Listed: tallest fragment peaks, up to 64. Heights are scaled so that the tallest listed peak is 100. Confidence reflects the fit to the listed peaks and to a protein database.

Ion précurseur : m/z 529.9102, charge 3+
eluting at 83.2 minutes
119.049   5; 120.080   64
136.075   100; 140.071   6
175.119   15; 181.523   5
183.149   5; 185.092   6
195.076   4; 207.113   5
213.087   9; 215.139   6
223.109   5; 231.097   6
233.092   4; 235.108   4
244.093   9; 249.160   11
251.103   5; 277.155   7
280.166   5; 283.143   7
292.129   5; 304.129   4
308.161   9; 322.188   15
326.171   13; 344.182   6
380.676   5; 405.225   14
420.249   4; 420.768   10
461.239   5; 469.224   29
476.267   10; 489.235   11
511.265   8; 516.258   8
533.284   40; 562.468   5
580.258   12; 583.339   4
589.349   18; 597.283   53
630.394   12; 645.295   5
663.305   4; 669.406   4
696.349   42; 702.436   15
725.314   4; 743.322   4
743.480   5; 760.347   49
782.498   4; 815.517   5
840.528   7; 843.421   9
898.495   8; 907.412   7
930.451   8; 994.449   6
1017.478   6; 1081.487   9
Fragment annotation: 175.119 [y1] | 322.188 [y2] | 469.224 [y3] | 597.283 [y4] | 760.347 [y5] | 380.676 [y5++] | 907.412 [y6] | 994.449 [y7] | 1081.487 [y8] | 231.097 [b2] | 344.182 [b3] | 405.225 [y3-CH4SO] | 533.284 [y4-CH4SO] | 580.258 [y4-NH3] | 696.349 [y5-CH4SO] | 743.322 [y5-NH3] | 843.421 [y6-CH4SO] | 930.451 [y7-CH4SO] | 1017.478 [y8-CH4SO] | 213.087 [b2-H2O] | 326.171 [b3-H2O] | 489.235 [b4-H2O] | 663.305 [b6-H2O] | 207.113 [int. SF-CO] | 215.139 [int. TI] | 223.109 [int. YS-CO] | 233.092 [int. YS-H2O] | 235.108 [int. SF] | 249.160 [int. IY-CO] | 251.103 [int. YS] | 277.155 [int. IY] | 292.129 [int. YQ] | 120.080 [F immonium] | 136.075 [Y immonium]
Leading candidate: ETIYSSFYQM(ox)FR (prob. 99%)
Monoisotopic mass: 1586.7075 Da
Error: +0.8 ppm
Explained intensity: 74%
Cleavages seen: 10 of 11
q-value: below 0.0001
Neutral mass: 1586.709 Da

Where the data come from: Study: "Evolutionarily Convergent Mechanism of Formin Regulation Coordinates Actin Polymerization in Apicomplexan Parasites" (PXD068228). Sample origin: Toxoplasma gondii ME49. Recorded for this sample: strain: ME49; extract: in-gel tryptic digest. Proteolysis was carried out with trypsin. The mass spectrometer was Orbitrap Eclipse.